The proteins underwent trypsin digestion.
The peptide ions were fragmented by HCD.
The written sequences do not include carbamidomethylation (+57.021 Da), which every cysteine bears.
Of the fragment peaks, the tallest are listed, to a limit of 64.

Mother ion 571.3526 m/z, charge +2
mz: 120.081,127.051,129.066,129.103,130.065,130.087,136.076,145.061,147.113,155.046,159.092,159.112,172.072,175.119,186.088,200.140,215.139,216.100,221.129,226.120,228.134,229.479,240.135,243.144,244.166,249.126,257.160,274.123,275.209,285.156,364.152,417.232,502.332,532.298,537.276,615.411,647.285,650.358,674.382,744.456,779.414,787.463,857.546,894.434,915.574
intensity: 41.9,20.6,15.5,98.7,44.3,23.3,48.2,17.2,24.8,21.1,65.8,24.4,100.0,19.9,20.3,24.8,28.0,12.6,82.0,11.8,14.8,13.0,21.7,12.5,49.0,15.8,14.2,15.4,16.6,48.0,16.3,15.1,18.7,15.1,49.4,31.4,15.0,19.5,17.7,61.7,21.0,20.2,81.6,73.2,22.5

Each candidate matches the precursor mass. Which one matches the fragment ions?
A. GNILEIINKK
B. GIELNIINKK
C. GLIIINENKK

Best fit: A
The b and y ions that match come to 8 for A, 4 for B and 2 for C.

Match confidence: 99%
Annotated peaks: 172.072 b(2) | 129.103 y(1)-H2O | 857.546 y(7) | 744.456 y(6) | 285.156 b(3) | 615.411 y(5) | 147.113 y(1) | 130.087 y(1)-NH3 | 155.046 b(2)-NH3 | 502.332 y(4) | 275.209 y(2) | 257.160 a(3)
Likely also present: TFDEIASGFR, charge 2, m/z 571.78; its peaks: 175.119 y(1) | 364.152 b(3) | 537.276 y(5) | 650.358 y(6) | 894.434 y(8)